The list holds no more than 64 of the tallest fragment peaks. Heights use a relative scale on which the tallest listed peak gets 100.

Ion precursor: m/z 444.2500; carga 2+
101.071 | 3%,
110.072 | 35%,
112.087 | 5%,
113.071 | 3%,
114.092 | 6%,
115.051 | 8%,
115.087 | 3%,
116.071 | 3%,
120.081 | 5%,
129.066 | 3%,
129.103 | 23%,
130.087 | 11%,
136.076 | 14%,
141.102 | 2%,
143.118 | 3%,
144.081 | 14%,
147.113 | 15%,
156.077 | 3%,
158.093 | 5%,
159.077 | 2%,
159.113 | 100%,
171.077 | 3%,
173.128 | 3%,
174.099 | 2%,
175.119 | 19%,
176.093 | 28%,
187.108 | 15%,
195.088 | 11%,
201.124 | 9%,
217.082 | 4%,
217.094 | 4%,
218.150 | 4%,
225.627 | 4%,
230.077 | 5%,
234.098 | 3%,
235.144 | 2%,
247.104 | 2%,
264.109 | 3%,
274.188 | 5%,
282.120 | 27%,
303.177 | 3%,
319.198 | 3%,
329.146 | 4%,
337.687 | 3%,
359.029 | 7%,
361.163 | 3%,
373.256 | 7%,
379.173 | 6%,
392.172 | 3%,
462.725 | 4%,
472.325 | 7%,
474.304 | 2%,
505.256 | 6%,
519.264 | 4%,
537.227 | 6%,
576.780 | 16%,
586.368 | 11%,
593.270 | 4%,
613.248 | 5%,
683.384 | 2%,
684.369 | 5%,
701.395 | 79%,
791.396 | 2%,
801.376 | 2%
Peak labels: {"y1": 175.119, "y2": 274.188, "y3": 373.256, "y4": 472.325, "y5": 586.368, "y6": 701.395, "b2": 187.108, "y1-NH3": 158.093, "y6-NH3": 684.369, "a2": 159.113, "internal N(+0.98)N": 230.077, "internal VN(+0.98)N": 329.146, "imm(R-NH3)": 112.087}
Plausible peptides:
- SVN(+0.98)NVVVR (very high)
Modifications: deamidation on N3 | Matched intensity: 44% | Bond coverage: 6 of 7 | Organism: Homo sapiens | Order not fixed by the main ion series: S1-V2

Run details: The material is from Homo sapiens. Sample details: material: blood plasma. Digestion protease: trypsin. These are HCD spectra.